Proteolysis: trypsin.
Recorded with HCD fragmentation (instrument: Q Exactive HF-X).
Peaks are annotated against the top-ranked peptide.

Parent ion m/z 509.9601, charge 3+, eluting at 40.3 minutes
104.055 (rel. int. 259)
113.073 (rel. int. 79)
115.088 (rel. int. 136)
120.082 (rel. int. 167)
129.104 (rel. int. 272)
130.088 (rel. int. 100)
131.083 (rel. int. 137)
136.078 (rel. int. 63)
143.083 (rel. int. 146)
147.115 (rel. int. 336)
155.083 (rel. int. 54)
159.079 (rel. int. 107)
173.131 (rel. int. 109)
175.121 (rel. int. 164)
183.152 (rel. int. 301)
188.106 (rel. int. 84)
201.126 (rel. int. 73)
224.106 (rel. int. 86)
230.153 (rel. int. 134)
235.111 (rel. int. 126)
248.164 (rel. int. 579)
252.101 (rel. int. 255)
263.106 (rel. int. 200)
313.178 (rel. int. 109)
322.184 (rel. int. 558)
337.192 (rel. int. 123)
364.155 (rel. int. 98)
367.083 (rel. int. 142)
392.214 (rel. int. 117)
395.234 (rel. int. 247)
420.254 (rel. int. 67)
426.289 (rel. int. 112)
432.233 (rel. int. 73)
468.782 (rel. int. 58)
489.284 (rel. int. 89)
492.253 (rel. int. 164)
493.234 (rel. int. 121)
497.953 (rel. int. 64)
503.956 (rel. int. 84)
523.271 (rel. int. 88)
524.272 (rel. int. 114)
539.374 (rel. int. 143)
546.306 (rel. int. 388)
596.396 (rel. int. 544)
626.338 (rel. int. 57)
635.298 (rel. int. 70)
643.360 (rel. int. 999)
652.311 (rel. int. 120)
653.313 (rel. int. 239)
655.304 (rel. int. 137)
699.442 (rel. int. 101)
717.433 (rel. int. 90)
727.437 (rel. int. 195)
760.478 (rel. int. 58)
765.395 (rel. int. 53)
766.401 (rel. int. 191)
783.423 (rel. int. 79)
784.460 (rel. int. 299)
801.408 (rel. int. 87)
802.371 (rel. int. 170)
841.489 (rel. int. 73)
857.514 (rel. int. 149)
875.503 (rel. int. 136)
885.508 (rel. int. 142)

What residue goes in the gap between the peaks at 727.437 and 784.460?
The gap equals 57.023 and corresponds to glycine (G), which has a residue mass of 57.021.

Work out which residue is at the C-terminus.
Arginine, symbol R.

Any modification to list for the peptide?
No, none.

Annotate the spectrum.
y6	643.36
y6^2	322.18
b6	596.40
y5	546.31
b8	784.46
imm(M)	104.06
b7	727.44
b2-17^2	120.08
y1	175.12
a9	857.51
b5	539.37
b9	885.51
internal GT-28	131.08
y8-18^2	392.21
b4	426.29
y6-18^2	313.18
internal TV-28	173.13
internal GT	159.08
a7	699.44
y4	489.28
precursor-18^3	503.96
y8-18	783.42
internal TV	201.13
y6-17	626.34
internal PG	155.08

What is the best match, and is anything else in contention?
RVIGIGMGTPGTVNR
P(correct): 99%

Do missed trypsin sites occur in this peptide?
The enzyme failed to cut after R1, giving a count of 1.

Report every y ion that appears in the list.
y1, y4, y5 and y6.

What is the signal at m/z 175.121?
The ion observed at m/z 175.121 is y1. It represents the last residue (R), charge 1+.